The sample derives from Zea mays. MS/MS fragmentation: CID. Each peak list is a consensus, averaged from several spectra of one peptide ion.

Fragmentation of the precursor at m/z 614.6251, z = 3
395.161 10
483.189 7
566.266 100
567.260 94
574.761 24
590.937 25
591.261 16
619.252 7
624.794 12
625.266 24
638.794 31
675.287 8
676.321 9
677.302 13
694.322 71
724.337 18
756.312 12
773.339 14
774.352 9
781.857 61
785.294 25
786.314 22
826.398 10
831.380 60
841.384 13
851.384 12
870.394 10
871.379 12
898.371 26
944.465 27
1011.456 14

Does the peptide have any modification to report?
Yes, the peptide bears carbamidomethylation on C7.

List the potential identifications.
AAHDMVC(+57.02)LLHQPMYR
Estimated probability: 99%

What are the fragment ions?
y(4) at 566.27 | y(5) +Q at 694.32 | y(6) +H at 831.38 | y(7) +L at 944.47 | y(11)^2 at 724.34 | y(12)^2 +D at 781.86 | y(13)^3 +H at 567.26 | y(14)^3 +A at 590.94 | b(4) at 395.16 | b(6) +MV at 625.27 | b(7) +C(+57.02) at 785.29 | b(8) +L at 898.37 | b(9) +L at 1011.46 | b(10)^2 +H at 574.76 | b(11)^2 +Q at 638.79 | y(5)-17 at 677.30 | y(12)-17^2 at 773.34 | y(13)-18^2 at 841.38 | a(8) at 870.39 | internal-HDMV at 483.19